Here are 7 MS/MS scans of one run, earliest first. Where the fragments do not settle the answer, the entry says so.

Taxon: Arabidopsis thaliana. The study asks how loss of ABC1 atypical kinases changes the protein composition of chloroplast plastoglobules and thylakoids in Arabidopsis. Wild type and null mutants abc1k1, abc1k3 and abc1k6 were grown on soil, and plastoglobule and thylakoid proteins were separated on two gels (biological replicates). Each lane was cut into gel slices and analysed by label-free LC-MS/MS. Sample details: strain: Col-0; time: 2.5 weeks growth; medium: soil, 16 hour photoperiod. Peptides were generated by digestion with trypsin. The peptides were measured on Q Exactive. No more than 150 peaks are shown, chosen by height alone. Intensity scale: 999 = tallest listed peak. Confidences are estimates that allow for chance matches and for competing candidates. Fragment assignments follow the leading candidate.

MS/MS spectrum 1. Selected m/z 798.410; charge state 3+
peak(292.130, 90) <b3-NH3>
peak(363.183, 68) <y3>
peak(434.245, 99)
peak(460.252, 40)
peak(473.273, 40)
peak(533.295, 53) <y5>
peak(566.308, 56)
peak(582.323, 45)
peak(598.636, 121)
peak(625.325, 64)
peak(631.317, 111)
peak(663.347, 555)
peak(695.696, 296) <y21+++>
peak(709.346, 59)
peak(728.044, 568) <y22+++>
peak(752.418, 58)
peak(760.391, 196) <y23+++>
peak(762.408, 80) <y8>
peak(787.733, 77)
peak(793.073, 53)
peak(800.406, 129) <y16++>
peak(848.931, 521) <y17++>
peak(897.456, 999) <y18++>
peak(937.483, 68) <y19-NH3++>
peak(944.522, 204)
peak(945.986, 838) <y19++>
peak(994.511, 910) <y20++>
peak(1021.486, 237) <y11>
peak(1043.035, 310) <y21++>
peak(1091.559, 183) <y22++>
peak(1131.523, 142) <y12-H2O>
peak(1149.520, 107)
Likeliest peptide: NPPPPPPPPPAK(cam)QGSDASAVATDK
Certainty: fair, 70%
Competing matches: anything else, speculative, 30%

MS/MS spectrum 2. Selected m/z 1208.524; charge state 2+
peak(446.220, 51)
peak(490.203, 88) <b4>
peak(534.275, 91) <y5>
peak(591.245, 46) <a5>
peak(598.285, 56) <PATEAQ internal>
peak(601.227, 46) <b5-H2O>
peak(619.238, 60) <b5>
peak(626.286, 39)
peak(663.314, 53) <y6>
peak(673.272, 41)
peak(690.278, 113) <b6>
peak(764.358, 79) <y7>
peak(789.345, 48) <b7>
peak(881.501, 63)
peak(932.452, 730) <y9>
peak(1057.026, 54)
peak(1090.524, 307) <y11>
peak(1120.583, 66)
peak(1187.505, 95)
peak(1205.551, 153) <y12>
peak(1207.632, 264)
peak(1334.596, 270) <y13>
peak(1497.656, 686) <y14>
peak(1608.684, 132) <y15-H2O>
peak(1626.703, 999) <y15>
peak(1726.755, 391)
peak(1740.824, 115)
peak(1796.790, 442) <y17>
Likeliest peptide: M(ox)LNDEAVEYEDGTPATEAQMGK via the M+1 peak
Certainty: firm, 99%
Modified residues: oxidation on M1
Calculated mass: 2414.0254 Da
Bonds covered: 12 of 21

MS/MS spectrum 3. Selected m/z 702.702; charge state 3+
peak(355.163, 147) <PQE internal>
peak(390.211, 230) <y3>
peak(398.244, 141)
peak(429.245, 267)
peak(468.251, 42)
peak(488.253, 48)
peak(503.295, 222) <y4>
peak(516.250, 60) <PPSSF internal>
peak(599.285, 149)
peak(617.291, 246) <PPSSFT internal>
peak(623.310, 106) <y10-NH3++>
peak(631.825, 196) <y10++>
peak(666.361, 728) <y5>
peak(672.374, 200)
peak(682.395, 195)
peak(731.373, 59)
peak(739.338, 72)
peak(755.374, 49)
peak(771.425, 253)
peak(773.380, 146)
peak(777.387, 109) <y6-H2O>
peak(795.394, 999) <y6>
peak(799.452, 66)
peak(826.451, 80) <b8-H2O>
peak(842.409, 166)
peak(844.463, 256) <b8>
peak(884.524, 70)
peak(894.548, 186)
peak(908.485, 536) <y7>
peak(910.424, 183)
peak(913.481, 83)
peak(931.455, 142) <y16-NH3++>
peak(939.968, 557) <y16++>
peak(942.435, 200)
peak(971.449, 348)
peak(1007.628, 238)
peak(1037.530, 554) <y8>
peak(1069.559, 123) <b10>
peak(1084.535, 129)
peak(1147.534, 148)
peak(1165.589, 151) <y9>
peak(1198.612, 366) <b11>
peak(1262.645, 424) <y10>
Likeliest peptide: VKPPSSFTPQEIEYLTNR
Certainty: firm, 99%
Modified residues: none
Calculated mass: 2105.0793 Da
Bonds covered: 9 of 17

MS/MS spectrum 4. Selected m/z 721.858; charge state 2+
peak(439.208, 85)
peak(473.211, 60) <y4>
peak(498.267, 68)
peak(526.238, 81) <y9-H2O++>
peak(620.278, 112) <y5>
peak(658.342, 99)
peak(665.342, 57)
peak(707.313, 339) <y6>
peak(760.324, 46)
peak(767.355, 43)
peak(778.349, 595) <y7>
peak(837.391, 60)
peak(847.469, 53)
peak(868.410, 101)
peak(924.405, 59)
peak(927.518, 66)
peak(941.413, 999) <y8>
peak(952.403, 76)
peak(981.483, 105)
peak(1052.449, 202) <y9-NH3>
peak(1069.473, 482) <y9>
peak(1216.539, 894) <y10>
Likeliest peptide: LIFQYASFN(-nh3)NSR
Certainty: speculative, 35%
Competing matches: LIFQYASFNN(-nh3)SR, speculative, 35%; anything else, speculative, 30%
Same sequence; the site is what is uncertain.

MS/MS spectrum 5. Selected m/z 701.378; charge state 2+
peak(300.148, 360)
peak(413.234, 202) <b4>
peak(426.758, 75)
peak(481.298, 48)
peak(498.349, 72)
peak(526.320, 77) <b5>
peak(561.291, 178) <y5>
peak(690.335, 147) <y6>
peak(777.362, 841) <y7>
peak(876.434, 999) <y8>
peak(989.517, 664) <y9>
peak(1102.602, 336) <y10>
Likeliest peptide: GLELLVSEGES(fo)IK
Certainty: good, 85%
Competing matches: anything else, speculative, 15%
Modified residues: formylation on S11
Calculated mass: 1400.7399 Da
Bonds covered: 6 of 12

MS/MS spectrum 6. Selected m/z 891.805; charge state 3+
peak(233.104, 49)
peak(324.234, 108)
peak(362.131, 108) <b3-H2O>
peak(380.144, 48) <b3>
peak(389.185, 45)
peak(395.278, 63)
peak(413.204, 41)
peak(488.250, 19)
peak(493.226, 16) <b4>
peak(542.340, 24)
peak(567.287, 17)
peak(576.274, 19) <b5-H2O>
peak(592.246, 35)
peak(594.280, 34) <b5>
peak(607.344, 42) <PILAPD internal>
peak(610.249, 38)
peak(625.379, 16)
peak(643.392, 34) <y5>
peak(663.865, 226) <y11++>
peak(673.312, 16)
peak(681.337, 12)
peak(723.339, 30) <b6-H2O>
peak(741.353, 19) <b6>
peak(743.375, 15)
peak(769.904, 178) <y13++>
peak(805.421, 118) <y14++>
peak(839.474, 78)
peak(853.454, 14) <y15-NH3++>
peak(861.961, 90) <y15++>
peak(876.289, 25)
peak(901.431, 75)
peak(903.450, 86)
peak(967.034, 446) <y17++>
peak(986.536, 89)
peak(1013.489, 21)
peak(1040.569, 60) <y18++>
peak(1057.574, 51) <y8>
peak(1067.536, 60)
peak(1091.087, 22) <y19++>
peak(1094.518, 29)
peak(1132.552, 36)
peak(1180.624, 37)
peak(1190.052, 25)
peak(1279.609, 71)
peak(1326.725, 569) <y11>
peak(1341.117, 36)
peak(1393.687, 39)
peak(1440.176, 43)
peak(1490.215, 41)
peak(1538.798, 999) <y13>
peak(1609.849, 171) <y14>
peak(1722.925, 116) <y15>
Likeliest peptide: YSEITFPILAPDPATNK(cam)DVHFLK
Certainty: speculative, 35%
Competing matches: anything else, fair, 65%

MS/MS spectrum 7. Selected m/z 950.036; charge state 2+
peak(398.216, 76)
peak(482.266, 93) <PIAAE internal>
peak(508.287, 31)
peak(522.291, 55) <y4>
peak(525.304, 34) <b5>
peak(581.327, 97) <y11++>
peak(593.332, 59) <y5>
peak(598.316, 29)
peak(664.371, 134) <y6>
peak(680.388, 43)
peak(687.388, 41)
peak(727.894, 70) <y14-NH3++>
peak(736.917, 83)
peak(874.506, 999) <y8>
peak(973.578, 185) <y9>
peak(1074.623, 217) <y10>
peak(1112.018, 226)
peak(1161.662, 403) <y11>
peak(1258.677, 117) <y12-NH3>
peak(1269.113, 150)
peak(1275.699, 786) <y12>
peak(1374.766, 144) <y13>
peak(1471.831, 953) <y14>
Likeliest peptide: LISNPVNSTVPIAAEVFK
Certainty: good, 85%
Competing matches: IISNPVNSTVPIAAEVFK, speculative, 10%
I/L variants: identical fragment masses.
Modified residues: none
Calculated mass: 1898.0513 Da
Bonds covered: 10 of 17